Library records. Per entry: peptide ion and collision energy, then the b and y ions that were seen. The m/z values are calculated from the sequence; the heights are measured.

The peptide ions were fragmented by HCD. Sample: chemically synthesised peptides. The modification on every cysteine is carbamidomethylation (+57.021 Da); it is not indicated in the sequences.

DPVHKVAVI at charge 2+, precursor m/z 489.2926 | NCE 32
mz 132.1019 | rel 822 | ion y1
mz 213.0870 | rel 628 | ion b2
mz 231.1703 | rel 451 | ion y2
mz 312.1554 | rel 211 | ion b3
mz 333.7185 | rel 230 | ion y6^2
mz 338.6925 | rel 99 | ion b6^2
mz 374.2110 | rel 434 | ion b7^2
mz 383.2527 | rel 141 | ion y7^2
mz 423.7452 | rel 515 | ion b8^2
mz 431.7791 | rel 714 | ion y8^2
mz 449.2143 | rel 383 | ion b4
mz 529.3708 | rel 319 | ion y5
mz 577.3093 | rel 282 | ion b5
mz 666.4297 | rel 896 | ion y6
mz 676.3777 | rel 498 | ion b6
mz 747.4148 | rel 999 | ion b7
mz 765.4981 | rel 164 | ion y7
mz 846.4832 | rel 316 | ion b8

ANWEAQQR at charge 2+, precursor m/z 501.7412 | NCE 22
mz 175.1190 | rel 89 | ion y1
mz 186.0873 | rel 498 | ion b2
mz 303.1775 | rel 134 | ion y2
mz 372.1666 | rel 221 | ion b3
mz 409.2012 | rel 999 | ion y6^2
mz 431.2361 | rel 233 | ion y3
mz 466.2227 | rel 185 | ion y7^2
mz 501.2092 | rel 166 | ion b4
mz 502.2732 | rel 947 | ion y4
mz 572.2463 | rel 54 | ion b5
mz 631.3158 | rel 651 | ion y5
mz 700.3049 | rel 30 | ion b6
mz 817.3951 | rel 697 | ion y6
mz 828.3635 | rel 24 | ion b7
mz 931.4380 | rel 4 | ion y7

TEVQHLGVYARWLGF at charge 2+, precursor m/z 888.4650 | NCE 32
mz 166.0863 | rel 7 | ion y1
mz 223.1077 | rel 19 | ion y2
mz 231.0975 | rel 347 | ion b2
mz 330.1660 | rel 130 | ion b3
mz 336.1918 | rel 4 | ion y3
mz 458.2245 | rel 78 | ion b4
mz 595.2834 | rel 292 | ion b5
mz 627.8331 | rel 101 | ion b11^2
mz 659.8564 | rel 197 | ion y11^2
mz 678.3722 | rel 59 | ion y5
mz 708.3675 | rel 217 | ion b6
mz 720.8727 | rel 88 | ion b12^2
mz 723.8857 | rel 25 | ion y12^2
mz 749.4093 | rel 102 | ion y6
mz 765.3890 | rel 88 | ion b7
mz 773.4199 | rel 74 | ion y13^2
mz 777.4148 | rel 95 | ion b13^2
mz 805.9255 | rel 36 | ion b14^2
mz 837.9412 | rel 16 | ion y14^2
mz 864.4574 | rel 73 | ion b8
mz 912.4727 | rel 277 | ion y7
mz 1011.5411 | rel 111 | ion y8
mz 1027.5208 | rel 28 | ion b9
mz 1068.5625 | rel 999 | ion y9
mz 1098.5579 | rel 16 | ion b10
mz 1181.6466 | rel 494 | ion y10
mz 1254.6589 | rel 21 | ion b11
mz 1318.7054 | rel 286 | ion y11
mz 1446.7640 | rel 71 | ion y12
mz 1545.8325 | rel 15 | ion y13

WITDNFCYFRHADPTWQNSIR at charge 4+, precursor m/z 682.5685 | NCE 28
mz 175.1190 | rel 86 | ion y1
mz 288.2030 | rel 30 | ion y2
mz 300.1707 | rel 282 | ion b2
mz 309.1719 | rel 43 | ion y5^2
mz 375.2350 | rel 113 | ion y3
mz 401.2183 | rel 29 | ion b3
mz 402.2116 | rel 128 | ion y6^2
mz 489.2780 | rel 440 | ion y4
mz 501.2618 | rel 353 | ion y8^2
mz 558.7753 | rel 15 | ion y9^2
mz 576.2526 | rel 31 | ion b13^3
mz 617.3365 | rel 565 | ion y5
mz 630.2882 | rel 21 | ion b5
mz 642.2860 | rel 22 | ion b15^3
mz 662.8233 | rel 21 | ion y11^2
mz 699.9952 | rel 32 | ion y16^3
mz 738.0096 | rel 124 | ion y17^3
mz 740.8738 | rel 45 | ion y12^2
mz 770.8431 | rel 118 | ion b11^2
mz 776.3519 | rel 100 | ion y18^3
mz 777.3566 | rel 70 | ion b6
mz 803.4158 | rel 407 | ion y6
mz 810.0344 | rel 999 | ion y19^3
mz 814.4080 | rel 73 | ion y13^2
mz 847.7291 | rel 183 | ion y20^3
mz 863.8752 | rel 161 | ion b13^2
mz 895.9397 | rel 117 | ion y14^2
mz 904.4636 | rel 81 | ion y7
mz 962.9254 | rel 99 | ion b15^2
mz 975.9550 | rel 129 | ion y15^2
mz 1001.5163 | rel 471 | ion y8
mz 1049.4893 | rel 39 | ion y16^2
mz 1055.9651 | rel 20 | ion b16^2
mz 1106.5107 | rel 39 | ion y17^2
mz 1116.5432 | rel 58 | ion y9
mz 1164.0242 | rel 33 | ion y18^2
mz 1214.5480 | rel 25 | ion y19^2

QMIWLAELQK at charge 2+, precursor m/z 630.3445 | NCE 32
mz 147.1128 | rel 189 | ion y1
mz 260.1064 | rel 507 | ion b2
mz 275.1714 | rel 219 | ion y2
mz 373.1904 | rel 303 | ion b3
mz 388.2554 | rel 315 | ion y3
mz 444.2529 | rel 40 | ion y7^2
mz 517.2980 | rel 267 | ion y4
mz 559.2697 | rel 37 | ion b4
mz 588.3351 | rel 905 | ion y5
mz 672.3538 | rel 19 | ion b5
mz 701.4192 | rel 876 | ion y6
mz 743.3909 | rel 10 | ion b6
mz 872.4335 | rel 10 | ion b7
mz 887.4985 | rel 999 | ion y7
mz 985.5176 | rel 11 | ion b8
mz 1000.5826 | rel 557 | ion y8
mz 1113.5762 | rel 18 | ion b9
mz 1131.6230 | rel 54 | ion y9

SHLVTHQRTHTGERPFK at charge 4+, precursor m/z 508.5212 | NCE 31
mz 147.1128 | rel 130 | ion y1
mz 225.0982 | rel 806 | ion b2
mz 274.1712 | rel 32 | ion y4^2
mz 338.1823 | rel 232 | ion b3
mz 417.7271 | rel 99 | ion y7^2
mz 437.2507 | rel 33 | ion b4
mz 498.5955 | rel 107 | ion y12^3
mz 532.2781 | rel 272 | ion y13^3
mz 565.3009 | rel 425 | ion y14^3
mz 599.3154 | rel 95 | ion b10^2
mz 602.9956 | rel 999 | ion y15^3
mz 628.9907 | rel 127 | ion b16^3
mz 678.8602 | rel 105 | ion y11^2
mz 733.3992 | rel 105 | ion y6
mz 747.3896 | rel 94 | ion y12^2
mz 797.9135 | rel 160 | ion y13^2
mz 834.4468 | rel 51 | ion y7

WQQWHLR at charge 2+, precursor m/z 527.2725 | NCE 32
mz 175.1190 | rel 307 | ion y1
mz 288.2030 | rel 212 | ion y2
mz 306.1743 | rel 14 | ion y4^2
mz 315.1452 | rel 261 | ion b2
mz 370.2036 | rel 12 | ion y5^2
mz 425.2619 | rel 199 | ion y3
mz 434.2328 | rel 49 | ion y6^2
mz 440.2166 | rel 17 | ion b6^2
mz 443.2037 | rel 81 | ion b3
mz 611.3412 | rel 414 | ion y4
mz 629.2831 | rel 19 | ion b4
mz 739.3998 | rel 999 | ion y5
mz 766.3420 | rel 26 | ion b5
mz 867.4584 | rel 316 | ion y6
mz 879.4260 | rel 32 | ion b6

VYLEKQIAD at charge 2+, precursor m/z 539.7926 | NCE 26
mz 134.0448 | rel 122 | ion y1
mz 205.0819 | rel 246 | ion y2
mz 263.1390 | rel 602 | ion b2
mz 318.1660 | rel 17 | ion y3
mz 376.2231 | rel 80 | ion b3
mz 381.2133 | rel 33 | ion b6^2
mz 408.7267 | rel 65 | ion y7^2
mz 437.7553 | rel 38 | ion b7^2
mz 446.2245 | rel 36 | ion y4
mz 473.2738 | rel 46 | ion b8^2
mz 490.2584 | rel 60 | ion y8^2
mz 505.2657 | rel 47 | ion b4
mz 574.3195 | rel 160 | ion y5
mz 633.3607 | rel 32 | ion b5
mz 703.3621 | rel 338 | ion y6
mz 761.4192 | rel 209 | ion b6
mz 816.4462 | rel 999 | ion y7
mz 874.5033 | rel 252 | ion b7
mz 945.5404 | rel 59 | ion b8
mz 979.5095 | rel 187 | ion y8

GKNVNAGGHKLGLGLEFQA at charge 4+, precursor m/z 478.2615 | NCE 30
mz 186.1237 | rel 353 | ion b2
mz 218.1135 | rel 31 | ion y2
mz 300.1666 | rel 85 | ion b3
mz 399.2350 | rel 89 | ion b4
mz 418.2121 | rel 38 | ion b9^2
mz 435.2458 | rel 22 | ion b14^3
mz 472.9405 | rel 159 | ion b15^3
mz 482.2596 | rel 19 | ion b10^2
mz 513.2780 | rel 68 | ion b5
mz 515.9547 | rel 464 | ion b16^3
mz 538.8016 | rel 38 | ion b11^2
mz 564.9775 | rel 107 | ion b17^3
mz 567.3123 | rel 48 | ion b12^2
mz 584.3151 | rel 51 | ion b6
mz 618.3391 | rel 25 | ion y18^3
mz 623.8544 | rel 129 | ion b13^2
mz 652.3651 | rel 238 | ion b14^2
mz 708.9072 | rel 407 | ion b15^2
mz 773.4285 | rel 999 | ion b16^2
mz 835.4169 | rel 36 | ion b9
mz 846.9626 | rel 38 | ion b17^2
mz 963.5119 | rel 31 | ion b10

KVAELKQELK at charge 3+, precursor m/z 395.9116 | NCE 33
mz 147.1128 | rel 999 | ion y1
mz 228.1707 | rel 54 | ion b2
mz 260.1969 | rel 494 | ion y2
mz 299.2078 | rel 52 | ion b3
mz 323.2001 | rel 42 | ion y5^2
mz 379.7422 | rel 198 | ion y6^2
mz 389.2395 | rel 178 | ion y3
mz 479.7820 | rel 457 | ion y8^2
mz 517.2980 | rel 395 | ion y4
mz 529.3162 | rel 177 | ion y9^2
mz 541.3344 | rel 126 | ion b5
mz 645.3930 | rel 376 | ion y5
mz 758.4771 | rel 242 | ion y6
mz 887.5197 | rel 158 | ion y7
mz 958.5568 | rel 140 | ion y8

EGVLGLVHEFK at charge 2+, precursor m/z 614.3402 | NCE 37
mz 147.1128 | rel 165 | ion y1
mz 187.0713 | rel 999 | ion b2
mz 286.1397 | rel 472 | ion b3
mz 294.1812 | rel 248 | ion y2
mz 330.1792 | rel 26 | ion y5^2
mz 386.7213 | rel 31 | ion y6^2
mz 399.2238 | rel 15 | ion b4
mz 415.2320 | rel 99 | ion y7^2
mz 423.2238 | rel 170 | ion y3
mz 456.2453 | rel 32 | ion b5
mz 471.7740 | rel 102 | ion y8^2
mz 549.8190 | rel 7 | ion y10^2
mz 560.2827 | rel 680 | ion y4
mz 569.3293 | rel 18 | ion b6
mz 659.3511 | rel 311 | ion y5
mz 668.3978 | rel 7 | ion b7
mz 772.4352 | rel 128 | ion y6
mz 805.4567 | rel 24 | ion b8
mz 829.4567 | rel 821 | ion y7
mz 934.4993 | rel 11 | ion b9
mz 942.5407 | rel 415 | ion y8
mz 1041.6091 | rel 20 | ion y9
mz 1081.5676 | rel 4 | ion b10
mz 1098.6306 | rel 17 | ion y10

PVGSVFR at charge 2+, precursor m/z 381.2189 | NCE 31
mz 175.1190 | rel 145 | ion y1
mz 197.1284 | rel 114 | ion b2
mz 254.1499 | rel 20 | ion b3
mz 322.1874 | rel 31 | ion y2
mz 421.2558 | rel 17 | ion y3
mz 508.2878 | rel 54 | ion y4
mz 565.3093 | rel 999 | ion y5
mz 664.3777 | rel 528 | ion y6